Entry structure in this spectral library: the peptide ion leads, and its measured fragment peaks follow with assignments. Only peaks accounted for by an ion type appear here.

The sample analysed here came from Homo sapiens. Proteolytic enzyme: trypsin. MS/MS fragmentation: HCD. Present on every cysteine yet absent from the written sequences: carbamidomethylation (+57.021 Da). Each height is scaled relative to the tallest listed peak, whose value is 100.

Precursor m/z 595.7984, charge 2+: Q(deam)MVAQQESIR
143.120 2 VA-CO internal
171.114 2 VA internal
175.122 15 y1
200.105 4 AQ internal
233.098 34 a2
243.082 8 b2-H2O
261.093 45 b2
288.205 3 y2
342.152 29 b3-H2O
360.162 8 b3
371.701 2 y6-H2O++
375.241 14 y3
413.189 4 b4-H2O
504.285 22 y4
615.324 8 y5-NH3
632.343 50 y5
742.394 3 y6-H2O
743.377 12 y6-NH3
760.402 49 y6
814.422 4 y7-NH3
831.442 100 y7
930.514 47 y8
Probability correct: 0.99